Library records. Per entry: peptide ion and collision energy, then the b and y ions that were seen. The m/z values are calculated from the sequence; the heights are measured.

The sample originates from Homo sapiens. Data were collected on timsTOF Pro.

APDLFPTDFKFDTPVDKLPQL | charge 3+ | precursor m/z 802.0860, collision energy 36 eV
productMz 1272.683, rel_int 0.284, label y11
productMz 1118.580, rel_int 0.826, label y19 2+
productMz 1024.522, rel_int 0.615, label b18 2+
productMz 1010.588, rel_int 0.385, label y9
productMz 1004.525, rel_int 0.670, label y17 2+
productMz 930.991, rel_int 0.569, label y16 2+
productMz 909.540, rel_int 0.688, label y8
productMz 903.933, rel_int 0.780, label b16 2+
productMz 748.359, rel_int 0.762, label b13 2+
productMz 697.835, rel_int 0.688, label b12 2+
productMz 640.322, rel_int 0.918, label b11 2+
productMz 544.277, rel_int 0.633, label b5
productMz 455.274, rel_int 1.000, label y8 2+
productMz 397.208, rel_int 0.688, label b4
productMz 357.213, rel_int 0.862, label y3
productMz 284.124, rel_int 0.716, label b3

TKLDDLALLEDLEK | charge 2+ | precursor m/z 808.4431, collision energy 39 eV
productMz 1469.773, rel_int 0.169, label b13
productMz 1386.736, rel_int 0.693, label y12
productMz 1273.652, rel_int 0.073, label y11
productMz 1227.647, rel_int 0.452, label b11
productMz 1158.625, rel_int 0.194, label y10
productMz 1043.598, rel_int 0.387, label y9
productMz 983.577, rel_int 0.516, label b9
productMz 930.514, rel_int 0.250, label y8
productMz 870.493, rel_int 0.194, label b8
productMz 859.477, rel_int 0.532, label y7
productMz 757.409, rel_int 0.500, label b7
productMz 746.393, rel_int 0.557, label y6
productMz 686.372, rel_int 0.871, label b6
productMz 633.309, rel_int 0.073, label y5
productMz 573.288, rel_int 0.436, label b5
productMz 504.266, rel_int 1.000, label y4
productMz 458.261, rel_int 0.823, label b4
productMz 389.239, rel_int 0.427, label y3
productMz 343.234, rel_int 0.847, label b3
productMz 276.155, rel_int 0.774, label y2
productMz 230.150, rel_int 0.484, label b2

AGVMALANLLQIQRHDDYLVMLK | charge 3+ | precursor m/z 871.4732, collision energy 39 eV
productMz 1323.745, rel_int 0.256, label b13
productMz 1233.653, rel_int 0.302, label b22 2+
productMz 1193.143, rel_int 0.713, label y20 2+
productMz 1177.111, rel_int 0.558, label b21 2+
productMz 1133.566, rel_int 0.527, label y9
productMz 1127.622, rel_int 0.612, label y19 2+
productMz 1092.104, rel_int 0.845, label y18 2+
productMz 1035.562, rel_int 1.000, label y17 2+
productMz 1000.043, rel_int 0.892, label y16 2+
productMz 996.507, rel_int 0.333, label y8
productMz 954.544, rel_int 0.442, label b10
productMz 943.022, rel_int 0.760, label y15 2+
productMz 923.983, rel_int 0.070, label b17 2+
productMz 881.480, rel_int 0.434, label y7
productMz 866.470, rel_int 0.403, label b16 2+
productMz 841.460, rel_int 0.318, label b9
productMz 829.938, rel_int 0.419, label y13 2+
productMz 766.453, rel_int 0.582, label y6
productMz 728.376, rel_int 0.434, label b8
productMz 709.366, rel_int 0.604, label y11 2+
productMz 645.337, rel_int 0.698, label y10 2+
productMz 614.333, rel_int 0.457, label b7
productMz 603.390, rel_int 0.070, label y5
productMz 543.296, rel_int 0.876, label b6
productMz 490.306, rel_int 0.426, label y4
productMz 430.212, rel_int 0.698, label b5
productMz 391.237, rel_int 0.582, label y3
productMz 359.175, rel_int 0.612, label b4

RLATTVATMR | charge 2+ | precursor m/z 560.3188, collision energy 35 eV
productMz 963.529, rel_int 0.658, label y9
productMz 945.519, rel_int 0.419, label b9
productMz 850.445, rel_int 0.530, label y8
productMz 814.478, rel_int 0.402, label b8
productMz 779.408, rel_int 0.487, label y7
productMz 713.430, rel_int 0.803, label b7
productMz 678.360, rel_int 0.393, label y6
productMz 642.393, rel_int 0.641, label b6
productMz 577.313, rel_int 1.000, label y5
productMz 543.325, rel_int 0.496, label b5
productMz 478.244, rel_int 0.675, label y4
productMz 407.207, rel_int 0.308, label y3
productMz 306.159, rel_int 0.564, label y2

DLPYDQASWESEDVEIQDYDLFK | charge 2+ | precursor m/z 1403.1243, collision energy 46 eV
productMz 1600.738, rel_int 0.346, label y13
productMz 1421.586, rel_int 0.254, label b12
productMz 1205.511, rel_int 0.508, label b10
productMz 1170.568, rel_int 0.708, label y9
productMz 928.441, rel_int 0.069, label y7
productMz 890.389, rel_int 0.346, label b8
productMz 803.357, rel_int 1.000, label b7
productMz 800.383, rel_int 0.446, label y6
productMz 732.320, rel_int 0.446, label b6
productMz 685.356, rel_int 0.554, label y5
productMz 522.292, rel_int 0.369, label y4
productMz 489.234, rel_int 0.362, label b4